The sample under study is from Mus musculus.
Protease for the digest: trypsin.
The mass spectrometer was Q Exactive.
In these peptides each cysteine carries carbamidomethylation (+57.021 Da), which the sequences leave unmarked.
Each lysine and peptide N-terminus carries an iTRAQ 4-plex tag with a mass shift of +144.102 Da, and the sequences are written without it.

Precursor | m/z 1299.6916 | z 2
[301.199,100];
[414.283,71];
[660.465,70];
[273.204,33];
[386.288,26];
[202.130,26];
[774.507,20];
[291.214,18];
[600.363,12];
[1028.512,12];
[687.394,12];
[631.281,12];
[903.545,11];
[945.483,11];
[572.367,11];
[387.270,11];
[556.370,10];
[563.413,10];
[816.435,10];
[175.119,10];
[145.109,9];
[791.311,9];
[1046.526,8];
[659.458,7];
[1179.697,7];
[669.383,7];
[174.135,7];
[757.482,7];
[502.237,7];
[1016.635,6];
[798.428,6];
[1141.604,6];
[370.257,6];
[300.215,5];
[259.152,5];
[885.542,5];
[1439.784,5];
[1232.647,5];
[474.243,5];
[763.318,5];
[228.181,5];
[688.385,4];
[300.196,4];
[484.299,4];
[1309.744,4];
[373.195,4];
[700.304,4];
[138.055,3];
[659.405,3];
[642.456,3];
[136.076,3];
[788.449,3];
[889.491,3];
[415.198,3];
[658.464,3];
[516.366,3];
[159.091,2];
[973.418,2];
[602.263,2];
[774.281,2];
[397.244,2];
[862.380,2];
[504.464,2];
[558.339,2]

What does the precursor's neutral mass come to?
2597.369 Da, where the mass equals 2 times (m/z − 1.00728).

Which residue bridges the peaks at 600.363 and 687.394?
Peak-to-peak difference 87.031; matches serine (S), residue mass 87.032.

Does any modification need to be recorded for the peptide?
No modification to report.

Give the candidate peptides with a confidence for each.
GVIWSEETLMEYLENPKK
P(correct): 99%
Competing matches: none in contention

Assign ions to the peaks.
136.076 imm(Y)
145.109 intact tag
159.091 imm(W)
174.135 a1
202.130 b1
273.204 a2
291.214 y1
301.199 b2
370.257 internal-PK
386.288 a3
414.283 b3
484.299 internal-NPK
563.413 y2
572.367 a4
600.363 b4
642.456 y3-H2O
660.465 y3
669.383 b5-H2O
687.394 b5
757.482 y4-NH3
774.507 y4
798.428 b6-H2O
816.435 b6
885.542 y5-H2O
903.545 y5
945.483 b7
1016.635 y6
1028.512 b8-H2O
1046.526 b8
1141.604 b9-H2O
1179.697 y7
1439.784 y9

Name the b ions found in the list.
b1, b2, b3, b4, b5, b6, b7 and b8.